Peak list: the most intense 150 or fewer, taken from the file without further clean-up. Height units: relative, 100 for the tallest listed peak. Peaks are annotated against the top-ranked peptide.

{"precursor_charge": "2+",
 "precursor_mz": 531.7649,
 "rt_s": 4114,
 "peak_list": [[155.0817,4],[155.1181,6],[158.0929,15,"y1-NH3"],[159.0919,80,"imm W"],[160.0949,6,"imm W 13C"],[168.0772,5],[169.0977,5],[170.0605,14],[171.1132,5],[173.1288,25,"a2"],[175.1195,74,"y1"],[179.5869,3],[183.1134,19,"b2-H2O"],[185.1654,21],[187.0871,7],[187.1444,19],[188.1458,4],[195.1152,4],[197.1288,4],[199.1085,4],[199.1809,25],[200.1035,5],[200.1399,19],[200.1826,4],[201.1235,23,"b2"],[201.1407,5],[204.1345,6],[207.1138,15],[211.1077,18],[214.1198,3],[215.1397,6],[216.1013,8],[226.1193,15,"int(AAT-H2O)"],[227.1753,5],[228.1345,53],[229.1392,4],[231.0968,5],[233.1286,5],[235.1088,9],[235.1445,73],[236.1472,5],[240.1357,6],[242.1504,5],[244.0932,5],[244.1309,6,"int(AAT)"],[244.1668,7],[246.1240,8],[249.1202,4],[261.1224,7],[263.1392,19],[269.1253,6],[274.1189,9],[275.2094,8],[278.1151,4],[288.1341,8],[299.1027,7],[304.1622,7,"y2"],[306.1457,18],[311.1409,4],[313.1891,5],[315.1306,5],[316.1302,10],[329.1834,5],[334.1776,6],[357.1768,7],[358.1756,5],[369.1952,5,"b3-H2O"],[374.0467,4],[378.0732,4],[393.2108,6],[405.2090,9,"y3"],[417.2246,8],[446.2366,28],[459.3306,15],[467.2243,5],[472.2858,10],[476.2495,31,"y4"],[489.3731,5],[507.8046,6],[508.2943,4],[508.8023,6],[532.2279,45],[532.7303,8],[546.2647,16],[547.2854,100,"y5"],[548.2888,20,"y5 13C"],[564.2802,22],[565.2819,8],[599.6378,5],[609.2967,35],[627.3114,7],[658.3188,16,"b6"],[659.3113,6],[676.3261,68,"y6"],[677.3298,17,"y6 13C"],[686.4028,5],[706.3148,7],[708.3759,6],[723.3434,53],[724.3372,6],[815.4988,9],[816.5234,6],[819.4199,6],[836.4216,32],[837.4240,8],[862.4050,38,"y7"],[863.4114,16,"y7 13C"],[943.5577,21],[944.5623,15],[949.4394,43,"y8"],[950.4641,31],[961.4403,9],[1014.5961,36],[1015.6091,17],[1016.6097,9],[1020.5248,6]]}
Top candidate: LSWEAATER (99%)
Modifications: none
Elemental formula: C46H71N13O16
Mass error: +1.0 ppm
Explained intensity: 37%
Bond coverage: 8 of 8
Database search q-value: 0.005
Order not shown by the fragments: none

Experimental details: The protein sample was treated with trypsin for digestion. Instrument = Q Exactive; fragmentation = HCD.